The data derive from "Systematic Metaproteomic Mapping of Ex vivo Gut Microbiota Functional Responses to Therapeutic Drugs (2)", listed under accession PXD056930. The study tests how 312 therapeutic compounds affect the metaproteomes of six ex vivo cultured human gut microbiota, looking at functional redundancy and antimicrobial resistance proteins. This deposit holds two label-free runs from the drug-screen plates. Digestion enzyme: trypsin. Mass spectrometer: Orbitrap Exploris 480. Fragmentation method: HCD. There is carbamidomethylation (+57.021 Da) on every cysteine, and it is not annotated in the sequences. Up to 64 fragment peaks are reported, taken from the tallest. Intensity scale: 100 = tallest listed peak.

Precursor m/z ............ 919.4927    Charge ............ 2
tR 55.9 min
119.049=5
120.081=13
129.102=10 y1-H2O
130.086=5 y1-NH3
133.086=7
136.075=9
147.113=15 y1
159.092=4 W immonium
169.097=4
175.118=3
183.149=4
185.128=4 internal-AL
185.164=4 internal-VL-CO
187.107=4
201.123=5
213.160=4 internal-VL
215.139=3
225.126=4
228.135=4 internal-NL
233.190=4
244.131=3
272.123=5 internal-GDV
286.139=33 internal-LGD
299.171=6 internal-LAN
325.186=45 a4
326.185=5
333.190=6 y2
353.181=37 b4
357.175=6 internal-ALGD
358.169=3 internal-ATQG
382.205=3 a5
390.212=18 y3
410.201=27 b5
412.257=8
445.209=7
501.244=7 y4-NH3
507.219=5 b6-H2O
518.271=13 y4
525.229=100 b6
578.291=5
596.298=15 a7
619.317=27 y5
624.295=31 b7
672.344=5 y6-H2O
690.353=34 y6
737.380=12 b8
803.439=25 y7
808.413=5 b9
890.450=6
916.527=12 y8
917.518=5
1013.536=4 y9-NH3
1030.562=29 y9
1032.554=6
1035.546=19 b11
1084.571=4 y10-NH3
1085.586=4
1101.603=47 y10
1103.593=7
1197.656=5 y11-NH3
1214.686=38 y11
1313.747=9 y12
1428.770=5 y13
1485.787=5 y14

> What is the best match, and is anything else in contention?
[-17.0265]-QGALGDVLANLLATQGWK (0.99)

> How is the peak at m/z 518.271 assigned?
m/z 518.271 is labelled y4, which refers to the last 4 residues (QGWK), charge 1+.

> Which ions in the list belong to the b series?
b4, b5, b6, b7, b8, b9 and b11.

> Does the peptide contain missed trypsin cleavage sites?
Zero missed sites.

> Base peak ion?
For m/z 525.229, the assignment is b6: the first 6 residues (QGALGD), charge 1+.